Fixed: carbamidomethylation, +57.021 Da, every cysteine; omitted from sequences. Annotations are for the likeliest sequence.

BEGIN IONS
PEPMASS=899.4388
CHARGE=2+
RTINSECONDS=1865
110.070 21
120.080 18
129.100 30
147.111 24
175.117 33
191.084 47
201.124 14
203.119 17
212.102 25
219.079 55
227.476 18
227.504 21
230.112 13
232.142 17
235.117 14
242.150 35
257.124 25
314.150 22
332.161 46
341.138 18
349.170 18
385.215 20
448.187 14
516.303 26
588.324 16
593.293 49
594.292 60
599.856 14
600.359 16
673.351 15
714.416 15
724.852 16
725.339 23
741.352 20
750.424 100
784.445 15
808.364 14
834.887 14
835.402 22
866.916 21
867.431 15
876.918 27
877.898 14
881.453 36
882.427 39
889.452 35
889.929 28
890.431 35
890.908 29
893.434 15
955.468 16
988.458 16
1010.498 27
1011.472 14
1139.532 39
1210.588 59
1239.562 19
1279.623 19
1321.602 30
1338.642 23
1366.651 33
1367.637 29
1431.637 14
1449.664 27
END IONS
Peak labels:
  147.111 y1 +K
  516.303 y4 +IQQ
  750.424 y6 +PH
  881.453 y7 +M
  1010.498 y8 +E
  1139.532 y9 +E
  1210.588 y10 +A
  1338.642 y11 +Q
  219.079 b2 +SM
  332.161 b3 +I
  129.100 y1-H2O
  385.215 y3-H2O
  1321.602 y11-NH3
  1449.664 y12-NH3
  724.852 y12-H2O 2+
  725.339 y12-NH3 2+
  314.150 b3-H2O
  191.084 a2
  890.431 parent-H2O 2+
  890.908 parent-NH3 2+
  110.070 H immonium
Proposed sequence: SMIQQAEEMPHIQQK
Probability: 0.99
Modified residues: none | Chemical formula: C75H124N22O25S2 | Explained intensity: 44% | Bonds covered: 10 of 14 | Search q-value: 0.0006 | Precursor neutral mass: 1796.863 Da | Order taken from the database: S1-M2, P10-H11, I12-Q14

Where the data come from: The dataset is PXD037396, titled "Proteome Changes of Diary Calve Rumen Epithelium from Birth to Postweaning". organism=Bos taurus. The sample: strain: Holstein; material: rumen epithelium. Digested with trypsin. Instrument: Q Exactive HF, HCD.